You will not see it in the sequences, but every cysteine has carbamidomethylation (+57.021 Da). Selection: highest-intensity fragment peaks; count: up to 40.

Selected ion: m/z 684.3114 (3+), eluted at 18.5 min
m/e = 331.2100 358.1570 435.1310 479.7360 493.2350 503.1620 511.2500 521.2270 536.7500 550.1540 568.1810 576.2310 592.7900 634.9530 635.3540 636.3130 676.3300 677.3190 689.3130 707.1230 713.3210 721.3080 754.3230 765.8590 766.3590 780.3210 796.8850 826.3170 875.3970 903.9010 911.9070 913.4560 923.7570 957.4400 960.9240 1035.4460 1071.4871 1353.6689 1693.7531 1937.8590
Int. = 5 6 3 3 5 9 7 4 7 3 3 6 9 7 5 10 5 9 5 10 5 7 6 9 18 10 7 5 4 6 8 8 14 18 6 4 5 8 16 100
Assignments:
331.21 y3 +GVR
676.33 y6 +TED
957.44 y9 +HGS
1071.49 y10 +N
592.79 y11²⁺ +L
636.31 y12²⁺ +S
765.86 y14²⁺ +CV
1693.75 y15 +Y
911.91 y16²⁺ +E
1937.86 y17 +D
358.16 b3 +IDE
521.23 b4 +Y
780.32 b6 +CV
1353.67 y13-NH3
677.32 y13-NH3²⁺
960.92 y17-NH3²⁺
493.24 a4
Ranking: {"IDEYCVSLNHGSTEDGVR": 0.99}
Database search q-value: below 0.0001 | Neutral mass: 2049.912 Da

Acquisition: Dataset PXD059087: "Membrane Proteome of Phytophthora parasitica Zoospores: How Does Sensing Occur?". The sample was obtained from Phytophthora nicotianae. Experimental condition: material: zoospore flagella membrane fraction; time: zoospore stage; medium: V8 liquid medium, then 2% water agar for 7 days, zoospores released in water; extract: membrane-enriched (Mem-PER), SDS-PAGE gel band in-gel tryptic digest. The protease here was trypsin. The instrument used was timsTOF Pro.